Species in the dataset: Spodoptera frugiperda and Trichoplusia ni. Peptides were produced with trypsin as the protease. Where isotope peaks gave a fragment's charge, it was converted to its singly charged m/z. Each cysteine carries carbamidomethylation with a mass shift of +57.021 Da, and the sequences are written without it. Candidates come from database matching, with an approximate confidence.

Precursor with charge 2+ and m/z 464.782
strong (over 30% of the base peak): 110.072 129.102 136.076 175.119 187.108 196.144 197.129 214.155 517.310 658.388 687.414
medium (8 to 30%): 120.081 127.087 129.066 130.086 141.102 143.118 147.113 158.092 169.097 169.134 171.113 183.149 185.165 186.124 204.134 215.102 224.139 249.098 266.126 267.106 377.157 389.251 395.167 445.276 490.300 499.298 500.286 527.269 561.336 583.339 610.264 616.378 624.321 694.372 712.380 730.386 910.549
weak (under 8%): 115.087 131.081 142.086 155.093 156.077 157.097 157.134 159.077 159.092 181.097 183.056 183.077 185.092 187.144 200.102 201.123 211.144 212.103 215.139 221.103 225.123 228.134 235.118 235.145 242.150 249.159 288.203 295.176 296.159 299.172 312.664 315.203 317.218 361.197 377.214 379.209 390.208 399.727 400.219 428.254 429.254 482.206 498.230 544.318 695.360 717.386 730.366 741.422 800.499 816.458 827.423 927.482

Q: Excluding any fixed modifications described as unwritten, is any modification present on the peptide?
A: No modification to report.

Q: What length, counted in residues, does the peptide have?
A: The peptide has 8 residues.

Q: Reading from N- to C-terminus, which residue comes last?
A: Arginine (R)

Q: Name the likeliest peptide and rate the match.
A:
1. QIAVQTLR, probability 99%

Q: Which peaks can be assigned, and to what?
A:
y6	687.414
y1	175.119
y4	517.310
a2	214.155
y5	616.378
y3	389.251
b2-H2O	224.139
y1-NH3	158.092
y4-NH3	500.286
y4-H2O	499.298
b3-NH3	296.159
b3-H2O	295.176
y2	288.203
b2	242.150
int. AVQ	299.172
y7	800.499
b2-NH3	225.123
int. AVQT	400.219